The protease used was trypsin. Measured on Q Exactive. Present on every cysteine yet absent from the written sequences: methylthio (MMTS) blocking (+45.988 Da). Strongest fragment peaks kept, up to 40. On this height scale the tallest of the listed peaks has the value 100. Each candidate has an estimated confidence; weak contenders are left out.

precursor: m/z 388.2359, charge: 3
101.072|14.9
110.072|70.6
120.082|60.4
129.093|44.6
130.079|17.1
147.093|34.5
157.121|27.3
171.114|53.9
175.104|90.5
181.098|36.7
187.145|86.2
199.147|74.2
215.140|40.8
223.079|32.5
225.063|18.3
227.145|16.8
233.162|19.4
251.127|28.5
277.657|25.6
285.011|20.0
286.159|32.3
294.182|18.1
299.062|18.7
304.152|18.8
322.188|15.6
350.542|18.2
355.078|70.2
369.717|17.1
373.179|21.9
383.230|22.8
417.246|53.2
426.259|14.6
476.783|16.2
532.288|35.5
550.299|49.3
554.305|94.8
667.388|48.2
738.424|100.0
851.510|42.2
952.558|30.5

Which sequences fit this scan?
IPTLAIHLER 0.99

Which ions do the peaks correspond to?
mz,ion
110.072,imm H
277.657,y4++
294.182,b3-H2O+
322.188,int. AIH
350.542,y9+++
369.717,y6++
383.230,int. PTLA
417.246,y3+
426.259,y7++
476.783,y8++
554.305,y4+
667.388,y5+
738.424,y6+
851.510,y7+
952.558,y8+